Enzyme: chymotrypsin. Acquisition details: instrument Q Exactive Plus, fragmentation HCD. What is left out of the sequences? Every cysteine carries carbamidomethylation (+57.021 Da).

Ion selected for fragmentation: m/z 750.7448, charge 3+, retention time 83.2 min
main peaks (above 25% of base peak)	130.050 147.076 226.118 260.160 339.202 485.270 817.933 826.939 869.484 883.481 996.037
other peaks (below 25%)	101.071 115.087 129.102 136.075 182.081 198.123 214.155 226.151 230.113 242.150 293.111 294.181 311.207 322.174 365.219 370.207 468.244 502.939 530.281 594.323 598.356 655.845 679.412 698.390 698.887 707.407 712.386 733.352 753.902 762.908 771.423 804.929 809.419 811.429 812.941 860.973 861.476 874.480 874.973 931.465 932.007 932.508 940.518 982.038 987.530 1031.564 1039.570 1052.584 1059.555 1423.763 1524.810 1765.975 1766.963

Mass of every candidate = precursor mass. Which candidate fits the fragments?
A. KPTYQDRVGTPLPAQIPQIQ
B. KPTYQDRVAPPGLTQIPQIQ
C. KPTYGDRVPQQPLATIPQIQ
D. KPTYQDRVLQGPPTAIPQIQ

Answer: B
How many b and y ions does each candidate match? 14 for A, 17 for B, 11 for C and 12 for D.

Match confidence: very high, 99%
Fragment ions:
mz,ion
147.076,y1+
260.160,y2+
485.270,y4+
598.356,y5+
733.352,b6+
1059.555,b9+
530.281,b9++
655.845,b12++
1423.763,b13+
712.386,b13++
1524.810,b14+
762.908,b14++
826.939,b15++
883.481,b16++
932.007,b17++
996.037,b18++
1052.584,b19++
130.050,y1-NH3+
242.150,y2-H2O+
370.207,y3-H2O+
468.244,y4-NH3+
753.902,b14-H2O++
817.933,b15-H2O++
874.480,b16-H2O++
874.973,b16-NH3++
987.530,b18-NH3++
1031.564,a9+
198.123,PQ-CO internal
226.118,PQ internal
230.113,TQ internal
339.202,QIP internal
365.219,VAPP internal
594.323,PPGLTQ internal
101.071,imm(Q)
136.075,imm(Y)
932.508,b17++ isotope